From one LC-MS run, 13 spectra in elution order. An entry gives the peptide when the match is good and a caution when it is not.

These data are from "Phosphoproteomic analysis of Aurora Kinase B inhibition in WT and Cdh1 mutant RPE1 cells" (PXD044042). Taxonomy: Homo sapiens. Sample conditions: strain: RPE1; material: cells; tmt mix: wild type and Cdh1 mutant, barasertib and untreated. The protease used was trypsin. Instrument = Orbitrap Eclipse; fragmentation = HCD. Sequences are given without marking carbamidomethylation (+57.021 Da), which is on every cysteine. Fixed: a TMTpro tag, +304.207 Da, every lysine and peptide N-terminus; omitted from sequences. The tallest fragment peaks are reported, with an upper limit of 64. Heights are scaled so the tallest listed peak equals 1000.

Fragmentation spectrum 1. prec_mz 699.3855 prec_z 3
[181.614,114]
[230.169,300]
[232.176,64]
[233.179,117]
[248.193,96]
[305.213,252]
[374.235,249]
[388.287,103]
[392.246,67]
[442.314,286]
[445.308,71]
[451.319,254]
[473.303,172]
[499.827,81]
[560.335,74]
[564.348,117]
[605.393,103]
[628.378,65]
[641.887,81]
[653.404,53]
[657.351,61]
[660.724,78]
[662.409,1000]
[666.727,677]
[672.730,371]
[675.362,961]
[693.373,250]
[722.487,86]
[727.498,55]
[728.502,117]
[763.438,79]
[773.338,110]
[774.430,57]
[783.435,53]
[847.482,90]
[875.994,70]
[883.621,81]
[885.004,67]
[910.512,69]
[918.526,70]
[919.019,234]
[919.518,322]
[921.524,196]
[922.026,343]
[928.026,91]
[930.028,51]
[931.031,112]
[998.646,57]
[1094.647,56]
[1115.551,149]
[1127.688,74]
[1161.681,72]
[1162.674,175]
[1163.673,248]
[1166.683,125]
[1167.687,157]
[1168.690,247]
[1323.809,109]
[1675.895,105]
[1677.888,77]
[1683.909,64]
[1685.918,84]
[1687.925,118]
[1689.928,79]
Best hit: S[Phospho]VSDPVEDKK (prob. 0.65); else SVS[Phospho]DPVEDKK (prob. 0.35)
Species: Homo sapiens
Identified fragments (top candidate):
305.213 tag ion
442.314 y2++
451.319 y1
473.303 b2-H3PO4
499.827 y3++
560.335 b3-H3PO4
564.348 y4++
653.404 y6-H2O++
662.409 y6++
666.727 prec-H3PO4+++
675.362 b4-H3PO4
763.438 y8++
773.338 b4
774.430 b9-H3PO4++
883.621 y2
998.646 y3
1115.551 b8-H3PO4
1127.688 y4
1323.809 y6

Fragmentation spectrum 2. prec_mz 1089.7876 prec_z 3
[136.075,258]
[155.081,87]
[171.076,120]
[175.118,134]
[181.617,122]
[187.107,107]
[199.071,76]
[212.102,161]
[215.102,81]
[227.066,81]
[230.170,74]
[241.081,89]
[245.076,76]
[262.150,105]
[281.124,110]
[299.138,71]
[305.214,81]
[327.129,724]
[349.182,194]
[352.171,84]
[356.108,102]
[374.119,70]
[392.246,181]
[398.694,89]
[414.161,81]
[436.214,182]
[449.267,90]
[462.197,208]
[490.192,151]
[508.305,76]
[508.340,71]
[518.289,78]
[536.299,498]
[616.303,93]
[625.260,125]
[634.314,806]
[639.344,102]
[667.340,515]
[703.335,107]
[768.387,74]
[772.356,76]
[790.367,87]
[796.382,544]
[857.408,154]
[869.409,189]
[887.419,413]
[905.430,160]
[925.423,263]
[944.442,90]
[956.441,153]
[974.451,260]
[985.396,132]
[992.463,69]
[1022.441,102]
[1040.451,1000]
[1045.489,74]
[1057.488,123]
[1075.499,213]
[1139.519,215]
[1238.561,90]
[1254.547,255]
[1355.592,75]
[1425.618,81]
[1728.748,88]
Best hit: SGSMEEDVDTSPGGDYYTSPSS[Phospho]PTSSSR (prob. 0.98)
Modified residues: phosphorylation on S22
Chemical formula: C124[13C]7H201N32[15N]2O59PS
Mass error: +0.1 ppm
Species: Homo sapiens
Identified fragments:
136.075 immonium Y
155.081 internal PG
175.118 y1
187.107 internal DV-CO
212.102 internal PGG
215.102 internal DV
227.066 internal ED-H2O
245.076 internal ED
262.150 y2
305.214 tag ion
327.129 internal PGGD
349.182 y3
352.171 y7-H3PO4++
356.108 internal EED-H2O
374.119 internal EED
392.246 b1
436.214 y4
449.267 b2
490.192 internal PGGDY
508.305 a3
518.289 b3-H2O
536.299 b3
616.303 y6-H2O
634.314 y6
639.344 a4
667.340 b4
703.335 y7-H3PO4
768.387 a5
790.367 y8-H3PO4
796.382 b5
887.419 y9-H3PO4
925.423 b6
974.451 y10-H3PO4
985.396 y9
1022.441 b7-H2O
1040.451 b7
1075.499 y11-H3PO4
1139.519 b8
1238.561 y12-H3PO4
1254.547 b9
1355.592 b10

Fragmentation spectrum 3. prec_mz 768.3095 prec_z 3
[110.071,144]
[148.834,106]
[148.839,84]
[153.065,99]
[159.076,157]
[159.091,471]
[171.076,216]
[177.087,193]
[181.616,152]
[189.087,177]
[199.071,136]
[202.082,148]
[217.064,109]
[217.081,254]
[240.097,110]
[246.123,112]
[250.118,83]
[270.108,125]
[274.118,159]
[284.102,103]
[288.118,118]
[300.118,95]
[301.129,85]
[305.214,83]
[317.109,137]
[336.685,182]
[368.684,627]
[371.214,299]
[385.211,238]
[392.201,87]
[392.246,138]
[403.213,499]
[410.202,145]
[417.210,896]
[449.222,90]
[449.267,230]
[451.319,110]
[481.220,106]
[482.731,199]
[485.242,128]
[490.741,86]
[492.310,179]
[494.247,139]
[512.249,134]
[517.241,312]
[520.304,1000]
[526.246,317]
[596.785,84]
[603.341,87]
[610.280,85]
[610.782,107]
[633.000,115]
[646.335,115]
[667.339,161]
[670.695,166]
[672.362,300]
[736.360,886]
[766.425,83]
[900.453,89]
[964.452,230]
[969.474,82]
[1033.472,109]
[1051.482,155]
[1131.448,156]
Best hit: SGAM[Oxidation]S[Phospho]PMSWNSDASTSEAS (prob. 0.90)
Modified residues: oxidation on M4 and phosphorylation on S5
Chemical formula: C83[13C]7H141N22[15N]2O40PS2
Mass error: -1.1 ppm
Species: Homo sapiens
Identified fragments:
159.076 y2-H2O
159.091 immonium W
177.087 y2
288.118 y3-H2O
305.214 tag ion
317.109 internal NSD
392.246 b1
449.267 b2
492.310 a3
520.304 b3
603.341 b4-CH4SO
667.339 b4
736.360 b5-H3PO4
964.452 b7-H3PO4
1051.482 b8-H3PO4
1131.448 b8-H2O

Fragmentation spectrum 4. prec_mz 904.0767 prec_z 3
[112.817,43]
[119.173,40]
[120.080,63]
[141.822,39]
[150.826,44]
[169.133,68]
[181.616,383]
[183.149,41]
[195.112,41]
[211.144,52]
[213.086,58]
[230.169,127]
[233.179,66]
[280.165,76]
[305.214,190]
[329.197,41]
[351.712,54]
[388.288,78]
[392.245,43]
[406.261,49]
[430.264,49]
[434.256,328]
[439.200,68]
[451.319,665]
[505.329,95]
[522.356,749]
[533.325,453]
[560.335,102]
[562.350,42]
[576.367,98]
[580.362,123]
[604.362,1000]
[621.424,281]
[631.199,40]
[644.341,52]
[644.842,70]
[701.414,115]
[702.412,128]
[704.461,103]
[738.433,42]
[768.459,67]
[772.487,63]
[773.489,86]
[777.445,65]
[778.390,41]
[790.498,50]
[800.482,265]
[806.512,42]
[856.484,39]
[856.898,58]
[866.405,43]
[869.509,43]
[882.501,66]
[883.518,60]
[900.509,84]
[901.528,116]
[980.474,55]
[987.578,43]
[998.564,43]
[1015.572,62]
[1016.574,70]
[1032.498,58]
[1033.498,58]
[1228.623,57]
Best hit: EVAPVTNFS[Phospho]DS[Phospho]DDTM[Oxidation]VAK (prob. 0.95)
Modified residues: phosphorylation on S9, phosphorylation on S11 and oxidation on M15
Chemical formula: C97[13C]14H180N22[15N]4O45P2S
Mass error: -2.2 ppm
Species: Homo sapiens
Identified fragments:
120.080 immonium F
305.214 tag ion
406.261 a1
434.256 b1
451.319 y1
505.329 a2
522.356 y2
533.325 b2
576.367 a3
604.362 b3
621.424 y3
701.414 b4
704.461 y4-CH4SO
768.459 y4
772.487 a5
800.482 b5
869.509 y5
883.518 b6-H2O
901.528 b6
987.578 a7
1015.572 b7
1016.574 b7 13C

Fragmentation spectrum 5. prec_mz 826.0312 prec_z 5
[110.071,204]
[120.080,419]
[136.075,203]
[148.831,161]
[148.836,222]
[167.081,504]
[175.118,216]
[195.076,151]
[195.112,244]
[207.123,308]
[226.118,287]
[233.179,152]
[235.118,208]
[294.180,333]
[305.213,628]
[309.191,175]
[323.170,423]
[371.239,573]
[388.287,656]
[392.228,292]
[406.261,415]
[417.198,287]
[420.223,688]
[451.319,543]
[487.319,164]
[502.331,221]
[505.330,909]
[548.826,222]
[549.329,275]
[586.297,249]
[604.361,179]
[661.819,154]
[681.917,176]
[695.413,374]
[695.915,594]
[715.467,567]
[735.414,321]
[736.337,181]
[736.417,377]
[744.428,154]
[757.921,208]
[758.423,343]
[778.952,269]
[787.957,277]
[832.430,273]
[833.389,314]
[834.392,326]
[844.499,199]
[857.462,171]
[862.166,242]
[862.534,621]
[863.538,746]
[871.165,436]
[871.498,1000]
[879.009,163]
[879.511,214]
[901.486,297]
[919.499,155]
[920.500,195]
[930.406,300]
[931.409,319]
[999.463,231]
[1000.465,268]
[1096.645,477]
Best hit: TVPLFPHPPVPSLSTSESKPPPQPS[Phospho]PPTS[Phospho]PVR (prob. 0.40); else TVPLFPHPPVPSLS[Phospho]TSESKPPPQPSPPTS[Phospho]PVR (prob. 0.10); else TVPLFPHPPVPSLSTSES[Phospho]KPPPQPSPPTS[Phospho]PVR (prob. 0.10); else TVPLFPHPPVPS[Phospho]LSTSESKPPPQPSPPTS[Phospho]PVR (prob. 0.10)
Identified fragments (top candidate):
110.071 immonium H
120.080 immonium F
175.118 y1
294.180 internal PPV
305.213 tag ion
323.170 internal PPQ
371.239 y3
406.261 b1
417.198 y7++
420.223 internal PPPQ
487.319 b2-H2O
505.330 b2
548.826 b7++
549.329 b7++ 13C
695.413 b10++
695.915 b10++ 13C
715.467 b4
735.414 y7-H3PO4
736.337 y6
736.417 internal SESK
833.389 y7
834.392 y7 13C
862.534 b5
999.463 y9-H3PO4
1000.465 y9-H3PO4 13C
1096.645 b7

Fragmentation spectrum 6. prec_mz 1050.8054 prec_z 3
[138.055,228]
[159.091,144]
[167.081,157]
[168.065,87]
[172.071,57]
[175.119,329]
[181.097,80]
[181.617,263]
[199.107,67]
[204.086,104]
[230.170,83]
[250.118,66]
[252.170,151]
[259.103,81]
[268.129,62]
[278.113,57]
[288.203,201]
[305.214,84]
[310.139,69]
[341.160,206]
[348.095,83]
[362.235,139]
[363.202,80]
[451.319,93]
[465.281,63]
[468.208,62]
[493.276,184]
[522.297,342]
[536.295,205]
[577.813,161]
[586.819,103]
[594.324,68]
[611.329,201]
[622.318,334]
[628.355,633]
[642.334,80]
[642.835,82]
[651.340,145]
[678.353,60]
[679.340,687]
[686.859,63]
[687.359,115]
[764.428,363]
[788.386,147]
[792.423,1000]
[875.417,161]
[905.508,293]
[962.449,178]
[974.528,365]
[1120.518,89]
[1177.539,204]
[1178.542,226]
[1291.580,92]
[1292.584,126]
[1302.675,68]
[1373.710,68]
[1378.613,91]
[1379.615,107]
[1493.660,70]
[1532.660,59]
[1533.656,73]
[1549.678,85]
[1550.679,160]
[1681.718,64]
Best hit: GMEGLIS[Phospho]PTEAMGNSNGASSSCPGWLR (prob. 0.99)
Modified residues: phosphorylation on S7
Chemical formula: C121[13C]7H206N35[15N]2O47PS3
Mass error: +0.1 ppm
Species: Homo sapiens
Identified fragments:
159.091 immonium W
172.071 internal GN
175.119 y1
181.097 internal PT-H2O
199.107 internal PT
259.103 internal GNS
288.203 y2
305.214 tag ion
341.160 internal PGW
362.235 b1
465.281 a2
493.276 b2
594.324 a3
611.329 y5-NH3
622.318 b3
628.355 y5
651.340 a4
679.340 b4
764.428 a5
788.386 y6
792.423 b5
875.417 y7
905.508 b6
962.449 y8
974.528 b7-H3PO4
1120.518 y10
1177.539 y11
1178.542 y11 13C
1291.580 y12
1292.584 y12 13C
1378.613 y13
1379.615 y13 13C
1532.660 y15-NH3
1533.656 y15-NH3 13C
1549.678 y15

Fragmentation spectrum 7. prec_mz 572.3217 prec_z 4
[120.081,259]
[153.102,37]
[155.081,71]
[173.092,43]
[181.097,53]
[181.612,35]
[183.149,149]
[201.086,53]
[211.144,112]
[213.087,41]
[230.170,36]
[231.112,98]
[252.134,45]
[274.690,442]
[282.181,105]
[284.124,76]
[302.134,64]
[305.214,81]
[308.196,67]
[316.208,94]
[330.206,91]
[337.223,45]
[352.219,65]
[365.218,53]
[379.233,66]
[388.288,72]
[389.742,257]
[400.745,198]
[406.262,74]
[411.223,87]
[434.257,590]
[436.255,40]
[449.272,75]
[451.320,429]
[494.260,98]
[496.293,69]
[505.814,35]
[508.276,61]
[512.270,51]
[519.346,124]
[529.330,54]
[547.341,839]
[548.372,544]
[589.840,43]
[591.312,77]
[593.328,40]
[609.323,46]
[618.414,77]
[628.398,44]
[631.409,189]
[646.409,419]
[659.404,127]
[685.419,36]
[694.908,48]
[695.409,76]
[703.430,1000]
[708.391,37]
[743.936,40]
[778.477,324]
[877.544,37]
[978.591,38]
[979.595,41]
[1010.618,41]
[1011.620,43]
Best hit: ELVGPPLAETVFT[Phospho]PK (prob. 0.99)
Modified residues: phosphorylation on T13
Chemical formula: C91[13C]14H171N18[15N]4O31P
Mass error: +0.3 ppm
Species: Homo sapiens
Identified fragments:
120.081 immonium F
155.081 internal GP
173.092 internal AE-CO
183.149 internal PL-CO
201.086 internal AE
211.144 internal PL
252.134 internal GPP
274.690 y2++
282.181 internal PLA
284.124 internal AET-H2O
302.134 internal AET
305.214 tag ion
308.196 internal PPL
316.208 y3-H3PO4++
365.218 internal GPPL
379.233 internal PPLA
389.742 y4-H3PO4++
406.262 a1
411.223 internal PLAE
434.257 b1
451.320 y1
508.276 internal PPLAE
512.270 internal PLAET
519.346 a2
529.330 b2-H2O
547.341 b2
548.372 y2
589.840 y8-H3PO4++
609.323 internal PPLAET
618.414 a3
628.398 b3-H2O
631.409 y3-H3PO4
646.409 b3
685.419 b4-H2O
694.908 y10-H3PO4++
695.409 y10-H3PO4++ 13C
703.430 b4
778.477 y4-H3PO4
877.544 y5-H3PO4
978.591 y6-H3PO4
979.595 y6-H3PO4 13C
1010.618 b7
1011.620 b7 13C

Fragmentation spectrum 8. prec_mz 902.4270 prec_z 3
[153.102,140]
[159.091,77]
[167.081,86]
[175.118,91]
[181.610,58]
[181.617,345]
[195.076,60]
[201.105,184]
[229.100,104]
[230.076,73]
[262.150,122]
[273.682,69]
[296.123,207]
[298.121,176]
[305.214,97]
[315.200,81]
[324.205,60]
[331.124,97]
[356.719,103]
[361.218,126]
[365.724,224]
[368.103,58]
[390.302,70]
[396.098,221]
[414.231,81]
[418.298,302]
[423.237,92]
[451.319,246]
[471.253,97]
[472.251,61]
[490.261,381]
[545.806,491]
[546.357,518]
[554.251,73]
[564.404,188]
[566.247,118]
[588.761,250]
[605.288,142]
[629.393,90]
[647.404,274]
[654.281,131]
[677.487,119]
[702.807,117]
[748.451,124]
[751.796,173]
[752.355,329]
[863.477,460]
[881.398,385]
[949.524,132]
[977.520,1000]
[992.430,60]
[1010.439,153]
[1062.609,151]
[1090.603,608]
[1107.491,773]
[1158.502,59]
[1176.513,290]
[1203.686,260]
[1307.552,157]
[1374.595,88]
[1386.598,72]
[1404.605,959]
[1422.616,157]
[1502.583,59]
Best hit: LQTTDNLLPMS[Phospho]PEEFDEVSR (prob. 0.99)
Modified residues: phosphorylation on S11
Chemical formula: C107[13C]7H183N26[15N]2O43PS
Mass error: -1.3 ppm
Species: Homo sapiens
Identified fragments:
175.118 y1
201.105 internal PM-CO
229.100 internal PM
230.076 internal DN
262.150 y2
305.214 tag ion
331.124 internal TDN
361.218 y3
390.302 a1
396.098 internal PMS[Phospho]
418.298 b1
472.251 y4-H2O
490.261 y4
546.357 b2
554.251 y9++
588.761 y10-H3PO4++
605.288 y5
629.393 b3-H2O
647.404 b3
654.281 y11-H3PO4++
702.807 y12-H3PO4++
748.451 b4
751.796 y12++
752.355 y6
863.477 b5
881.398 y7
949.524 a6
977.520 b6
992.430 y8-H2O
1010.439 y8
1062.609 a7
1090.603 b7
1107.491 y9
1176.513 y10-H3PO4
1203.686 b8
1307.552 y11-H3PO4
1404.605 y12-H3PO4
1502.583 y12

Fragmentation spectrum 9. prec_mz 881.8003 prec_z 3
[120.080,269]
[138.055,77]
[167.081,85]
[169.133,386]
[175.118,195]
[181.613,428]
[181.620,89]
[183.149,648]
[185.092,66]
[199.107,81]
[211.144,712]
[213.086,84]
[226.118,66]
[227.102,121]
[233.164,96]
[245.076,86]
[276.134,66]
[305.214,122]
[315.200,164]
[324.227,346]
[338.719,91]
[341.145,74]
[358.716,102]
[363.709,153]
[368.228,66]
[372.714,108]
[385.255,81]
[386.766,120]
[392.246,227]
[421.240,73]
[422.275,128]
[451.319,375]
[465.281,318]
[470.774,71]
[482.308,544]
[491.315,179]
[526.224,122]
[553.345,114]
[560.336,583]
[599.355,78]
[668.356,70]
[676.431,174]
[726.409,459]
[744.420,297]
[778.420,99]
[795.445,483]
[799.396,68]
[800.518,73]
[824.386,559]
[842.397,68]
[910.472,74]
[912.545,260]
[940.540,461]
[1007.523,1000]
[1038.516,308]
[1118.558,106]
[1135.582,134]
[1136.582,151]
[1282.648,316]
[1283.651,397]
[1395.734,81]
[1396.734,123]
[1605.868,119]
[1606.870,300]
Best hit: SVS[Phospho]PSPVPLLFQPDQNAPPIR (prob. 0.99)
Modified residues: phosphorylation on S3
Chemical formula: C111[13C]7H189N28[15N]2O36P
Mass error: -0.1 ppm
Identified fragments:
120.080 immonium F
167.081 internal PS-H2O
175.118 y1
183.149 internal PL-CO
185.092 internal PS
211.144 internal PL
213.086 internal PD
226.118 internal QP
276.134 internal FQ
305.214 tag ion
324.227 internal PLL
341.145 internal QPD
368.228 y3-NH3
385.255 y3
392.246 b1
465.281 y4-NH3
482.308 y4
491.315 b2
526.224 internal PDQNA
553.345 y5
560.336 b3-H3PO4
599.355 internal PLLFQ
744.420 b5-H3PO4
778.420 y7-NH3
795.445 y7
824.386 b5-H2O
842.397 b5
910.472 y8
940.540 b7-H3PO4
1007.523 y9
1038.516 b7
1118.558 y10-NH3
1282.648 y11
1283.651 y11 13C
1395.734 y12
1396.734 y12 13C
1605.868 y14

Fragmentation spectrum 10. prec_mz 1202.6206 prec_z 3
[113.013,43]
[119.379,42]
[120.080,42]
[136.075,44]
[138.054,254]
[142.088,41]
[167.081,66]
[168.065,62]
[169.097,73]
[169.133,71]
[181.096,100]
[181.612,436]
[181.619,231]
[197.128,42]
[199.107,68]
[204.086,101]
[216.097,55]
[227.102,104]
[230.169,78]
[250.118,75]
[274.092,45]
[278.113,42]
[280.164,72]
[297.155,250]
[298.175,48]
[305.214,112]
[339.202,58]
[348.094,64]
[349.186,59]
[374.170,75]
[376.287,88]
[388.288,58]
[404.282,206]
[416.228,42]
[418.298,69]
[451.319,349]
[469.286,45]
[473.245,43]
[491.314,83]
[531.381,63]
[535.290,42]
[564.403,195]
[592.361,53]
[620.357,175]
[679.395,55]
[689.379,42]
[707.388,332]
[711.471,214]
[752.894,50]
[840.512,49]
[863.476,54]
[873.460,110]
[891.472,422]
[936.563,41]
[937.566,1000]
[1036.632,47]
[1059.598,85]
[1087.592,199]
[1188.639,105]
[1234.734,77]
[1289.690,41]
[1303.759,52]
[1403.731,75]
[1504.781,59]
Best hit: VSESPSPVTTNTPAQFASVS[Phospho]PTVPEFLK (prob. 0.90); else VSESPSPVTTNTPAQFAS[Phospho]VSPTVPEFLK (prob. 0.05)
Modified residues: phosphorylation on S20
Chemical formula: C147[13C]14H256N33[15N]4O53P
Mass error: -4.5 ppm
Species: Homo sapiens
Identified fragments (top candidate):
120.080 immonium F
169.097 internal PA
169.133 internal PV-CO
181.096 internal TP-H2O
197.128 internal PV
199.107 internal TP
216.097 internal TN
227.102 internal PE
280.164 internal PVT-H2O
297.155 internal PAQ
298.175 internal PVT
305.214 tag ion
374.170 internal PEF
376.287 a1
404.282 b1
451.319 y1
469.286 y5++
491.314 b2
564.403 y2
592.361 a3
620.357 b3
679.395 a4
689.379 b4-H2O
707.388 b4
711.471 y3
840.512 y4
863.476 a6
873.460 b6-H2O
891.472 b6
937.566 y5
1036.632 y6
1059.598 a8
1087.592 b8
1188.639 b9
1234.734 y8
1289.690 b10
1303.759 y9-H3PO4
1403.731 b11
1504.781 b12

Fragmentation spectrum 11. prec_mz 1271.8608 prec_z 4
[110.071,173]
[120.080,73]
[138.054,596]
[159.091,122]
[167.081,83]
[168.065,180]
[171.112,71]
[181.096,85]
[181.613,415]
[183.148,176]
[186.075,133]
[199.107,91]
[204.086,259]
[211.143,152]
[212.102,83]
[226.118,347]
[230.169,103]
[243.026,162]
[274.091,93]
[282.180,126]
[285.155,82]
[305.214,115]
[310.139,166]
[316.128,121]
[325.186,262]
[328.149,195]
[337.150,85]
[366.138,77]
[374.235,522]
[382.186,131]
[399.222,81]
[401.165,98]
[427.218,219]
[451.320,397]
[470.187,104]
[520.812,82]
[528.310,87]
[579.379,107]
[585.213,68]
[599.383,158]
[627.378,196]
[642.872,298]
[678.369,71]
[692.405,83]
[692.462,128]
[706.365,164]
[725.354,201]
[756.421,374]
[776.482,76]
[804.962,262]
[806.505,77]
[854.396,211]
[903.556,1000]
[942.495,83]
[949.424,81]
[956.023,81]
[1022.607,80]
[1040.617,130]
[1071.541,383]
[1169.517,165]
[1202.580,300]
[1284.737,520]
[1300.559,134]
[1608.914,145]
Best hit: S[Phospho]PGVEWEMPLATDS[Phospho]PTSDPTEVVNGISSQPQVPFHPNLQK (prob. 0.55); else S[Phospho]PGVEWEMPLATDSPTS[Phospho]DPTEVVNGISSQPQVPFHPNLQK (prob. 0.10); else S[Phospho]PGVEWEMPLAT[Phospho]DSPTSDPTEVVNGISSQPQVPFHPNLQK (prob. 0.05); else S[Phospho]PGVEWEMPLATDSPT[Phospho]SDPTEVVNGISSQPQVPFHPNLQK (prob. 0.05)
Identified fragments (top candidate):
110.071 immonium H
120.080 immonium F
159.091 immonium W
171.112 internal GI
181.096 internal PT-H2O
183.148 internal PL-CO
199.107 internal PT
211.143 internal PL
212.102 internal PN
226.118 internal QP
282.180 internal PLA
285.155 internal NGI
305.214 tag ion
310.139 internal PTE-H2O
316.128 internal EW
325.186 internal PQV
328.149 internal PTE
382.186 internal PFH
401.165 internal PTSD
427.218 internal PTEV
451.320 y1
520.812 y6++
528.310 b3-H3PO4
579.379 y2
627.378 b4-H3PO4
642.872 y8++
692.405 y9++
692.462 y3
706.365 internal PQVPFH
725.354 b4
756.421 b5-H3PO4
804.962 y11++
806.505 y4
854.396 b5
903.556 y5
942.495 b6-H3PO4
956.023 y14++
1040.617 y6
1071.541 b7-H3PO4
1169.517 b7
1202.580 b8-H3PO4
1284.737 y8
1300.559 b8
1608.914 y11

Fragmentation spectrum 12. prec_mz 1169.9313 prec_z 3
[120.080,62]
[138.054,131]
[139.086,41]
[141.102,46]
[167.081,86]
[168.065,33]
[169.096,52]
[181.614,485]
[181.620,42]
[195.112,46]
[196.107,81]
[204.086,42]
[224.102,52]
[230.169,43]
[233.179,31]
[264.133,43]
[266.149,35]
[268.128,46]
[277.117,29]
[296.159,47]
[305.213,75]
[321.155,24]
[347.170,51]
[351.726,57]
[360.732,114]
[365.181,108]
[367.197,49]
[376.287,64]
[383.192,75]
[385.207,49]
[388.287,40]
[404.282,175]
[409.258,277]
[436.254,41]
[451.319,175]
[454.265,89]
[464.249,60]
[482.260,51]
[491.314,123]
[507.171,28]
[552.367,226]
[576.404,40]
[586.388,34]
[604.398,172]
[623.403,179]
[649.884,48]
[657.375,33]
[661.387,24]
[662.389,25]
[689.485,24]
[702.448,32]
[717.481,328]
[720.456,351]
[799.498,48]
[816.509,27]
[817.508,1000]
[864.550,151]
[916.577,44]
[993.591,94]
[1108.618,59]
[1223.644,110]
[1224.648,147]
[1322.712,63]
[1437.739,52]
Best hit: VSLLFEDDVDSGGSLFGS[Phospho]PPTSVPPATK (prob. 0.65); else VSLLFEDDVDSGGS[Phospho]LFGSPPTSVPPATK (prob. 0.15); else VSLLFEDDVDS[Phospho]GGSLFGSPPTSVPPATK (prob. 0.10)
Identified fragments (top candidate):
120.080 immonium F
141.102 internal PA-CO
169.096 internal PA
195.112 internal PP
266.149 internal PPA
277.117 internal FE
296.159 internal PPT
305.213 tag ion
351.726 y4-H2O++
360.732 y4++
367.197 internal PPAT
376.287 a1
383.192 internal PPTS
385.207 internal PTSV
404.282 b1
409.258 y5++
451.319 y1
482.260 internal PPTSV
491.314 b2
507.171 internal FEDD
552.367 y2
576.404 a3
586.388 b3-H2O
604.398 b3
623.403 y3
649.884 y10++
689.485 a4
702.448 y4-H2O
717.481 b4
720.456 y4
799.498 y5-H2O
817.508 y5
864.550 b5
916.577 y6
993.591 b6
1108.618 b7
1223.644 b8
1224.648 b8 13C
1322.712 b9
1437.739 b10

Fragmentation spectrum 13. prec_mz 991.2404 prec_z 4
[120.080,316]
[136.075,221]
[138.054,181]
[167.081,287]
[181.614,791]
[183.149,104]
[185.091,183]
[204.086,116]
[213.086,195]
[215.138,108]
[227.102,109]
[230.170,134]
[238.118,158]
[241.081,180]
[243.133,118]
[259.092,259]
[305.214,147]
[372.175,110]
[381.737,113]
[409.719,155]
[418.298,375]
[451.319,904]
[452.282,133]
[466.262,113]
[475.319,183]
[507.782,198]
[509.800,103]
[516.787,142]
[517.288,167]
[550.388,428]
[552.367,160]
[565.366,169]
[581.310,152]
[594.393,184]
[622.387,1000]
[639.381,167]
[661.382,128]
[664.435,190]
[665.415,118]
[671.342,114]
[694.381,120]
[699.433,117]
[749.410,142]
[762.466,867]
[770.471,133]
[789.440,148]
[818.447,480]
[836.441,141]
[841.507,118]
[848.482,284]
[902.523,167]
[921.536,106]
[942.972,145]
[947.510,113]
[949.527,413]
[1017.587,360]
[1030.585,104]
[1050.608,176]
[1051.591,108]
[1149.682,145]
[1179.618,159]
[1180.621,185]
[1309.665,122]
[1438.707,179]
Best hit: IGFPETTEEELEEIASENSDCIFPSAPDVK (prob. 0.90)
Modified residues: only the fixed ones
Chemical formula: C161[13C]14H271N35[15N]4O62S
Mass error: +0.0 ppm
Species: Homo sapiens
Identified fragments:
120.080 immonium F
167.081 internal PS-H2O
185.091 internal PS
213.086 internal PD
215.138 internal EL-CO
227.102 internal PE
241.081 internal EE-H2O
243.133 internal EL
259.092 internal EE
305.214 tag ion
372.175 internal EEL
381.737 y4++
418.298 b1
451.319 y1
475.319 b2
550.388 y2
594.393 a3
622.387 b3
665.415 y3
762.466 y4
848.482 b5
902.523 y6-H2O
921.536 a6
949.527 b6
1017.587 y7
1179.618 b8
1180.621 b8 13C